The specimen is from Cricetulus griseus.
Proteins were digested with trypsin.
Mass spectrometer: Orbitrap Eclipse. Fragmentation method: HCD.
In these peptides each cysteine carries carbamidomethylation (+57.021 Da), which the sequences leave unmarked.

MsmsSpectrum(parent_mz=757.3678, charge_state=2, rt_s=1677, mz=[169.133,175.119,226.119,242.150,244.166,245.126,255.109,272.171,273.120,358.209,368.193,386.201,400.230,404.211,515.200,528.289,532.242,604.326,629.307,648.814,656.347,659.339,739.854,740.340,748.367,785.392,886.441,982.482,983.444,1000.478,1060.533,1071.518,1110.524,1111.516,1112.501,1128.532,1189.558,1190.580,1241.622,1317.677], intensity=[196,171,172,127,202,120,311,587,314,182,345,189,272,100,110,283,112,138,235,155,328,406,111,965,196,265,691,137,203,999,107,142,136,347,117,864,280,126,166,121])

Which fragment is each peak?
175.119,y1
226.119,internal QP
242.150,internal LQ
245.126,a4
255.109,b4-H2O
272.171,y2
273.120,b4
358.209,a5
368.193,b5-H2O
386.201,b5
400.230,y3
528.289,y4
656.347,y5
748.367,precursor-H2O²⁺
785.392,y6
886.441,y7
983.444,y8-NH3
1000.478,y8
1110.524,y9-H2O
1111.516,y9-NH3
1128.532,y9
1241.622,y10

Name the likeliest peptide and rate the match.
GGGTLQNTEQQQPR
Certainty: confident